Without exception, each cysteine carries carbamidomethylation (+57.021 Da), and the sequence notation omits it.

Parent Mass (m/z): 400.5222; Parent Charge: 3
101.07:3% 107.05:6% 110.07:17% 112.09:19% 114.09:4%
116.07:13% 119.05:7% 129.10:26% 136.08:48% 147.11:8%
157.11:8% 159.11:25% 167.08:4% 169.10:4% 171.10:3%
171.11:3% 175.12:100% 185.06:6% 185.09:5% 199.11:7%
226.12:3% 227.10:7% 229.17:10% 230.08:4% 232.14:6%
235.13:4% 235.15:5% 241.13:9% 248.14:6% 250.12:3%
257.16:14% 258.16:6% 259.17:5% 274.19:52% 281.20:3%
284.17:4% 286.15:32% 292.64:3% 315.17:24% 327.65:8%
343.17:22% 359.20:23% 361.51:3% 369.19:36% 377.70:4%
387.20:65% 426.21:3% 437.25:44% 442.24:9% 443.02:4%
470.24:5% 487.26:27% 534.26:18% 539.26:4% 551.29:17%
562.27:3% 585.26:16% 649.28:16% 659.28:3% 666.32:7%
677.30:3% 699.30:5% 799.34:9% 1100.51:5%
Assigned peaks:
112.09 Imm-R-NH3
136.08 Imm-Y
157.11 y1-H2O
175.12 y1
230.08 int(DN)
257.16 y2-NH3
258.16 a2
274.19 y2
286.15 b2
359.20 a3
369.19 b3-H2O
387.20 b3
437.25 y3
470.24 b4-CH4SO
551.29 y4
585.26 b5-CH4SO
666.32 y5
699.30 b6-CH4SO
Sequence: RETM[+15.9949]DNYVR (confident)
PTMs: oxidation on M4; Error: +3.9 ppm; Matched intensity: 57%; Bonds covered: 7 of 8; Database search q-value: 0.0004; Precursor neutral mass: 1198.545 Da; Order not fixed by the main ion series: R1-E2

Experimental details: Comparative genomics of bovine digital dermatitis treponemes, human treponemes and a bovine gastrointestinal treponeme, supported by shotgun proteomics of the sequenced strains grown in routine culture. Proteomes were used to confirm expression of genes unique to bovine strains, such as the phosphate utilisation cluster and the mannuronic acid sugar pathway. Recorded for this sample: organism: Treponema sp. T19; material: cell pellet. The proteins were cleaved with trypsin. MS/MS acquired on Q Exactive.